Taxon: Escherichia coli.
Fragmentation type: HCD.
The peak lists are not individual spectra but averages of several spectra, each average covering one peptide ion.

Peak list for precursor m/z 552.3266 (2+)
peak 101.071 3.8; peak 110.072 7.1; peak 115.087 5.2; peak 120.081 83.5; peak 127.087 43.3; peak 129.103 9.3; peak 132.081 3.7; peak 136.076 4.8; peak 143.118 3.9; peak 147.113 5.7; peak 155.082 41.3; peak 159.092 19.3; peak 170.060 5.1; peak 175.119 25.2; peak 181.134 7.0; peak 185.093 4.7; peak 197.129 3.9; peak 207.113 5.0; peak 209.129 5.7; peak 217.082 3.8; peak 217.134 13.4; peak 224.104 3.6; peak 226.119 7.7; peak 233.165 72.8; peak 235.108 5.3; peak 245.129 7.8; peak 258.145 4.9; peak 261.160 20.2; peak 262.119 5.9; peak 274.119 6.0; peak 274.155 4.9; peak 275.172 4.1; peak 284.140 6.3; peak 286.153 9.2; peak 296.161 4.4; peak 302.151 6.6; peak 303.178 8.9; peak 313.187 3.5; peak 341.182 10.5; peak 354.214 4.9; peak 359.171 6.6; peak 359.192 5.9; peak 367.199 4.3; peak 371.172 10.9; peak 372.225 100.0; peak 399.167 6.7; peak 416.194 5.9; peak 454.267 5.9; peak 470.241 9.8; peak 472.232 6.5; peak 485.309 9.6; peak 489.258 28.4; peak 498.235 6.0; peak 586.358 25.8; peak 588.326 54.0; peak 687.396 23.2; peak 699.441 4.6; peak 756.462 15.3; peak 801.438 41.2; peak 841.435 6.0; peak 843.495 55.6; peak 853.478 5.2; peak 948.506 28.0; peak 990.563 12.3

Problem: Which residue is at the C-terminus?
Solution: Lysine, written K.

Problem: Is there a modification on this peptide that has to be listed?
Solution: Nope.

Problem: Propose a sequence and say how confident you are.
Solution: IFSGITLPGAK
Match probability: 99%
Also possible: none found

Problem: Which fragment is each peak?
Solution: 147.113 y1, 275.172 y3, 372.225 y4, 485.309 y5, 586.358 y6, 699.441 y7, 756.462 y8, 843.495 y9, 990.563 y10, 261.160 b2, 129.103 y1-H2O, 258.145 y3-NH3, 354.214 y4-H2O, 233.165 a2, 127.087 int. PG-CO, 155.082 int. PG, 207.113 int. FS-CO, 226.119 int. PGA, 235.108 int. FS, 359.192 int. SGIT, 120.081 Imm-F

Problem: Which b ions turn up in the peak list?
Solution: b2.

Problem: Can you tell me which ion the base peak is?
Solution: m/z: 372.225 | Ion: y4 | Description: the last 4 residues (PGAK), charge 1+

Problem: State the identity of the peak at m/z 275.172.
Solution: The ion y3 accounts for m/z 275.172: the last 3 residues (GAK), charge 1+.

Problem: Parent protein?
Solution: L-threonate dehydrogenase (ltnD, Q46888), residues 291 to 301.